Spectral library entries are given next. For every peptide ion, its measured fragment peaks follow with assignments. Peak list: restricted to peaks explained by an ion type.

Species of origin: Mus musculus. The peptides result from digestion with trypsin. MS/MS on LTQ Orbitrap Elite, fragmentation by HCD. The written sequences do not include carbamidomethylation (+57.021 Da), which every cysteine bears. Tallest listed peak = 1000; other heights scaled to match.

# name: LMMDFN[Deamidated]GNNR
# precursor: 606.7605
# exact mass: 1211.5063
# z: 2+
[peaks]
120.081 | 157 = imm. F
175.119 | 162 = y1
217.137 | 1000 = a2
245.131 | 377 = b2
247.075 | 100 = internal MD
272.134 | 64 = y2-17
378.116 | 86 = internal MMD
443.198 | 80 = y4-17
460.226 | 896 = y4
558.228 | 106 = y5-17
575.252 | 528 = y5
705.294 | 52 = y6-17
722.320 | 746 = y6
837.345 | 479 = y7
968.387 | 654 = y8
1099.427 | 146 = y9
//
P(correct): 0.99